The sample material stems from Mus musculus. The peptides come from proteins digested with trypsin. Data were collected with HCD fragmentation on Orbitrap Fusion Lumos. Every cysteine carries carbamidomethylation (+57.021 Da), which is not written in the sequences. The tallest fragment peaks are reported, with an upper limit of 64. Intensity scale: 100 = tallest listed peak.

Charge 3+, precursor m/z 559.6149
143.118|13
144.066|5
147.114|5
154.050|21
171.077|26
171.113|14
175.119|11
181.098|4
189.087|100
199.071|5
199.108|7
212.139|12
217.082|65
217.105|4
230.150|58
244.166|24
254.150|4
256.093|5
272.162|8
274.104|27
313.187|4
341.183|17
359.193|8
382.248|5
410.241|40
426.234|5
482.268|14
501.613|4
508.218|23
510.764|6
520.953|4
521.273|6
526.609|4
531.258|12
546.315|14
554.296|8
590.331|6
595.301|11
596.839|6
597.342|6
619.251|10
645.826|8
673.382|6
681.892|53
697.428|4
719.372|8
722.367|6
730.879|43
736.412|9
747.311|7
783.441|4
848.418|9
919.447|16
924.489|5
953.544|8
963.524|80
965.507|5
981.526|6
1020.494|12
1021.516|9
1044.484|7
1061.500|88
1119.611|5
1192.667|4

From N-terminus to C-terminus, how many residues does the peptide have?
15 residues long.

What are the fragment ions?
y1: 147.114
y2: 244.166
y4: 508.218
y9: 1061.500
y9 2+: 531.258
y10 2+: 595.301
y11 2+: 645.826
y13 2+: 730.879
b2: 217.082
b3: 274.104
y3-H3PO4: 313.187
y4-H3PO4: 410.241
y5-NH3: 619.251
y6-NH3: 747.311
y9-H3PO4: 963.524
y9-NH3: 1044.484
y9-H3PO4 2+: 482.268
y10-H3PO4 2+: 546.315
y11-H3PO4: 1192.667
y11-H3PO4 2+: 596.839
y13-H3PO4 2+: 681.892
y13-NH3 2+: 722.367
b2-H2O: 199.071
b3-H2O: 256.093
a2: 189.087
int(GI-CO): 143.118
int(GI): 171.113
int(TK-H2O): 212.139
int(TK): 230.150
int(GIT-H2O): 254.150
int(GIT): 272.162
int(PSLQ): 426.234
int(PSLQQ): 554.296
y11-H3PO4 2+ M+1: 597.342

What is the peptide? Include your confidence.
SEGITKPSLQQPS(+79.97)PK
Assignment confidence: confident

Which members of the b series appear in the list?
b2 and b3.

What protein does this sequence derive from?
Protein piccolo (Pclo, Q9QYX7), residues 200 to 214.

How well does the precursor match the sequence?
The theoretical m/z is 559.6133, which gives an error of +2.8 ppm.